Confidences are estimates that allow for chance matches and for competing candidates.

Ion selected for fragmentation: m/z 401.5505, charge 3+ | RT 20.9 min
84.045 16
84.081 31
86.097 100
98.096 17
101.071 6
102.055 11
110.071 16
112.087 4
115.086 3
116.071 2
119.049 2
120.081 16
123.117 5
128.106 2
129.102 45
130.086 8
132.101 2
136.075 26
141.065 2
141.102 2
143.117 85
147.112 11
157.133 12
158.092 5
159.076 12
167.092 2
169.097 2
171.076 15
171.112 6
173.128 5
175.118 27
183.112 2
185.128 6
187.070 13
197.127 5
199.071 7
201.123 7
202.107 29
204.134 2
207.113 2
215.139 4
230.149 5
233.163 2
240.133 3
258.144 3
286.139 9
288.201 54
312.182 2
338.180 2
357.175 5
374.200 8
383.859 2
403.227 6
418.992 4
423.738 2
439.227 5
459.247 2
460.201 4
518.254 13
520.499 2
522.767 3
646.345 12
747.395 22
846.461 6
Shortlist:
1) (+57.02)-IDAVTKDDIR, fair, 75%
2) ID(+57.02)AVTKDDIR, speculative, 10%
3) none of these, speculative, 15%
Same sequence; the site is what is uncertain.
Protein match: mitochondrial processing peptidase (PHATRDRAFT_20787, B7G150)
Protein positions: 426-435
Protein's organism: Phaeodactylum tricornutum
Fragment matches (first sequence):
m/z 84.081: imm. K-NH3
m/z 86.097: imm. L/I
m/z 112.087: imm. R-NH3
m/z 143.117: a1
m/z 158.092: y1-NH3
m/z 159.076: internal DA-CO
m/z 171.112: b1
m/z 173.128: internal VT-CO
m/z 175.118: y1
m/z 183.112: internal VT-H2O
m/z 187.070: internal DA
m/z 201.123: internal VT
m/z 230.149: internal TK
m/z 258.144: a2
m/z 286.139: b2
m/z 288.201: y2
m/z 357.175: b3
m/z 374.200: y6++
m/z 403.227: y3
m/z 423.738: y7++
m/z 459.247: y8++
m/z 460.201: internal TKDD
m/z 518.254: y4
m/z 646.345: y5
m/z 747.395: y6
m/z 846.461: y7

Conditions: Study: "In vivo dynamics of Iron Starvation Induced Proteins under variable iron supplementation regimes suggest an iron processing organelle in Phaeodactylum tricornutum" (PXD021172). The sample analysed here came from Phaeodactylum tricornutum. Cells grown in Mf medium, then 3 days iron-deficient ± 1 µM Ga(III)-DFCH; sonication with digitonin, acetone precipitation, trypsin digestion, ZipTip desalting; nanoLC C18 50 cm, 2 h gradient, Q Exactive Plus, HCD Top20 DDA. Sample details: material: cells. The digest was prepared with trypsin. The experiment used Q Exactive Plus as its mass spectrometer.